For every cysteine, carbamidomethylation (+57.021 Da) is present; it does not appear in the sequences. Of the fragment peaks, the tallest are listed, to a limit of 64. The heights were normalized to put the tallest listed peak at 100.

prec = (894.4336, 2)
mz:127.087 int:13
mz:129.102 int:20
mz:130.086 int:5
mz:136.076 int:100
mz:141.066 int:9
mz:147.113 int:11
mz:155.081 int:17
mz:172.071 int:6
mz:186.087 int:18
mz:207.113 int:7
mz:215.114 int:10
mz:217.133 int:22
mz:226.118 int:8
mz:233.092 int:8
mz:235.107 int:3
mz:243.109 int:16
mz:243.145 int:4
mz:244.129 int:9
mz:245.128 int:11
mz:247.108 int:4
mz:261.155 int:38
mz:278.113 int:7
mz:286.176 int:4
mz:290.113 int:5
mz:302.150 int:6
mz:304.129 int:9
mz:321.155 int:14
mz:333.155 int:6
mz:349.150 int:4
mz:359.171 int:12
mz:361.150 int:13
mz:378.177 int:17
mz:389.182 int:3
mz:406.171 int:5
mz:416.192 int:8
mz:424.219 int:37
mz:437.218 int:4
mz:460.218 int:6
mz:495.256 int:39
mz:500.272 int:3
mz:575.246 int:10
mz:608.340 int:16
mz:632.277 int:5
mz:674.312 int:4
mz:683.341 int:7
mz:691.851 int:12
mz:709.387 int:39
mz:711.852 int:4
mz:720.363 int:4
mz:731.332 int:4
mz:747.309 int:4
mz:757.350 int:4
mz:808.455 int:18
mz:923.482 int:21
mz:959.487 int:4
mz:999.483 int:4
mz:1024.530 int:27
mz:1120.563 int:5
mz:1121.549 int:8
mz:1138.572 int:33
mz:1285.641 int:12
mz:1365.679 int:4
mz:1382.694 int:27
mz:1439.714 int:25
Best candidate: GGAYGPFNTDVTLAYNK (very high, 99%)
Molecular formula: C81H118N20O26; Matched intensity: 86%; Bond coverage: 14 of 16; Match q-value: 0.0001; Organism: Sparus aurata; Residues whose order the peaks leave open: G1-A3
Fragment ions: 136.08 immonium Y; 495.26 y4+; 709.39 y6+; 261.16 y2+; 424.22 y3+; 1138.57 y10+; 1024.53 y9+; 1382.69 y12+; 1439.71 y13+; 217.13 int(PF-CO); 923.48 y8+; 129.10 y1-H2O+; 186.09 b3+; 808.46 y7+; 155.08 int(GP); 378.18 a5+; 608.34 y5+; 321.16 a4+; 127.09 int(GP-CO); 359.17 int(PFN); 1285.64 y11+; 691.85 y12++; 245.13 int(PF); 147.11 y1+; 575.25 int(PFNTD); 244.13 y2-NH3+; 416.19 int(GPFN); 1121.55 y10-NH3+; 207.11 int(AY-CO); 683.34 y12-NH3++; 278.11 int(YN); 302.15 int(GPF); 460.22 int(PFNT); 130.09 y1-NH3+; 406.17 b5+; 632.28 b7-H2O+; 1120.56 y10-H2O+; 720.36 y13++; 349.15 b4+; 674.31 int(PFNTDV); 1365.68 y12-NH3+; 243.15 y2-H2O+; 711.85 y13-NH3++; 747.31 b8-NH3+; 286.18 int(TLA); 235.11 int(AY); 389.18 int(AYGP)

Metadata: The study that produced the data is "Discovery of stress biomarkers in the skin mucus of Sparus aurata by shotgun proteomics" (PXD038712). The sample derives from Sparus aurata. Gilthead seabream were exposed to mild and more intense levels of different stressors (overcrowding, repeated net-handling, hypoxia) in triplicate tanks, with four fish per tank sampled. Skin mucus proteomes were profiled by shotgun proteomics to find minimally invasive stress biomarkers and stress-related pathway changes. Protein cleavage by trypsin. Instrument | Q Exactive.